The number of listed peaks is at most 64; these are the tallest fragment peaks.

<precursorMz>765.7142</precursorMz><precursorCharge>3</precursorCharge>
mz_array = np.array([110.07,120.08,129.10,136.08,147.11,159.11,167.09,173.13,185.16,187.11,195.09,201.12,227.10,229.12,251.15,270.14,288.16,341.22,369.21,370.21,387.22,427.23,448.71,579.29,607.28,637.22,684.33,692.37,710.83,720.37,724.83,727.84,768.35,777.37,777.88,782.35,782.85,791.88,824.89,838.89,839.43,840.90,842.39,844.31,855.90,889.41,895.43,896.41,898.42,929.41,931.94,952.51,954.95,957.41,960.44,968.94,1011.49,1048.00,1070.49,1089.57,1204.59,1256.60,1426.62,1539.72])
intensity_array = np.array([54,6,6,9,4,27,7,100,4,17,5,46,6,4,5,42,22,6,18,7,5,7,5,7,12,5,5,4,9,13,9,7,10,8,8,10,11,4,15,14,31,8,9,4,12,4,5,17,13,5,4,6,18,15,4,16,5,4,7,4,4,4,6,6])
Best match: SLSVLDGSANFDHLPSLDGHIT
Confidence: 99%
Next best: none found
Mass error: +1.3 ppm
Explained intensity: 63%
Backbone bonds with an ion: 12 of 21
Neutral mass: 2294.121 Da
Termini: one end was not made by the enzyme
Order not fixed by the main ion series: S1-L2, G7-F11, S16-D18, H20-T22
Assignments:
370.21: y3
427.23: y4
839.43: y8
952.51: y9
1089.57: y10
1204.59: y11
840.90: y16 2+
898.42: y17 2+
954.95: y18 2+
1048.00: y20 2+
201.12: b2
288.16: b3
387.22: b4
777.37: b15 2+
889.41: y17-H2O 2+
270.14: b3-H2O
369.21: b4-H2O
173.13: a2
159.11: int. SV-CO
167.09: int. GH-CO
187.11: int. SV
195.09: int. GH
229.12: int. LD
251.15: int. HL
607.28: int. PSLDGH
110.07: H immonium
120.08: F immonium
777.88: b15 2+ iso1

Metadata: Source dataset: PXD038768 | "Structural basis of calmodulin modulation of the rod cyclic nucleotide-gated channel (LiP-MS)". In terms of species, the sample is from Bos taurus. Sample details: material: rod outer segment membranes. Protein cleavage by trypsin. These are HCD spectra acquired on Orbitrap Exploris 480.